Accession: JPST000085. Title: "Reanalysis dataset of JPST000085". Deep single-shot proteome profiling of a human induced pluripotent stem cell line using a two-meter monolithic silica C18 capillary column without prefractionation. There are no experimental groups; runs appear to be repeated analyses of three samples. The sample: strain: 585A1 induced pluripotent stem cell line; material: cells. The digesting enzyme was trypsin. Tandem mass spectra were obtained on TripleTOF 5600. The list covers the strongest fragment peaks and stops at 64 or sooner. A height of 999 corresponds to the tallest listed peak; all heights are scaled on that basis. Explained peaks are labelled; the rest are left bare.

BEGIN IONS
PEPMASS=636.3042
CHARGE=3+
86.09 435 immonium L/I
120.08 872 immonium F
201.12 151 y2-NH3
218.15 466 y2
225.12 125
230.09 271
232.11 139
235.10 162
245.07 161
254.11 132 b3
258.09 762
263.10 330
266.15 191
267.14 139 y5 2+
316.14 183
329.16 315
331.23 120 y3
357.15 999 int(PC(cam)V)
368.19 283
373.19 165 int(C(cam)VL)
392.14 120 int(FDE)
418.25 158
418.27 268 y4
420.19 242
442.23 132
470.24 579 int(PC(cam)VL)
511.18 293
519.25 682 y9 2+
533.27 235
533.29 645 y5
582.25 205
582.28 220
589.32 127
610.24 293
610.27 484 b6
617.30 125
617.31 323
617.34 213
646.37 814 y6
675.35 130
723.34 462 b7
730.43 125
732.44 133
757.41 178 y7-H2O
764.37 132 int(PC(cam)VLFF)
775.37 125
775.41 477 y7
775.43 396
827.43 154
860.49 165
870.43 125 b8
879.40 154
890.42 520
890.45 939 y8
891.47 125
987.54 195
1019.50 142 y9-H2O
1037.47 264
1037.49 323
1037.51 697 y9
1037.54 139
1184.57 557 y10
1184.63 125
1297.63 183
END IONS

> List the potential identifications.
(pyro)-QAAPC(cam)VLFFDELDSIAK
Conf.: secure

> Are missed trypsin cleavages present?
Missed cleavages: none.